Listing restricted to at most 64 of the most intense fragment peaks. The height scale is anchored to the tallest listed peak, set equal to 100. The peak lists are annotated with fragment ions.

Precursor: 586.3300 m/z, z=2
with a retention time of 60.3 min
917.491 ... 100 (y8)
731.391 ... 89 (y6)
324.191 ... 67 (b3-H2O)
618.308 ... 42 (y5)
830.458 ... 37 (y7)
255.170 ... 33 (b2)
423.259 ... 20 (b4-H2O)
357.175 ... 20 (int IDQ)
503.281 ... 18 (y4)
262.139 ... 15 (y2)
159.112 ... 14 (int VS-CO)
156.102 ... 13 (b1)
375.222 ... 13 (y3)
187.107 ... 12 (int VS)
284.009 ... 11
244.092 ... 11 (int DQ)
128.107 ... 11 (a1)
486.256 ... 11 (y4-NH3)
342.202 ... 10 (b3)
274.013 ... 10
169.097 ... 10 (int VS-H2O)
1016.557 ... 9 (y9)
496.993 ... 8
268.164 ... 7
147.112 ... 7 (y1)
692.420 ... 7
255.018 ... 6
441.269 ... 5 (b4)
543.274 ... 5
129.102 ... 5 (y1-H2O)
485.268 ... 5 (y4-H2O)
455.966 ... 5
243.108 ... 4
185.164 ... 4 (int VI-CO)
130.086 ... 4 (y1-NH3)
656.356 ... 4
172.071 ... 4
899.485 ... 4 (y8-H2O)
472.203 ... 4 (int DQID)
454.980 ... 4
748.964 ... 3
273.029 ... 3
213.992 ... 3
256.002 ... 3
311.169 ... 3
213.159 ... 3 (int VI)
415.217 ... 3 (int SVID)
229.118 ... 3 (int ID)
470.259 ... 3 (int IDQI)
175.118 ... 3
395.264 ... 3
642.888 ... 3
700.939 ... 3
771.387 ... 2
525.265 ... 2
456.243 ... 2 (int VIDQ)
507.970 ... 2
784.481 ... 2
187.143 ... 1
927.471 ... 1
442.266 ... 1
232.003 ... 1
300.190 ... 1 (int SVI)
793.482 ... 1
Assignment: (ac)-LVSVIDQIDK - 0.99
Calculated mass: 1170.6496 Da | From protein: Radial spoke head protein 9 homolog (RSPH9, Q9H1X1) | Position in protein: 140-149 | Taxon: Homo sapiens | Neutral mass: 1170.645 Da | Stretches of unproven order: none

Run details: Sample species: Homo sapiens. Protein cleavage by trypsin. Dissociation method: HCD.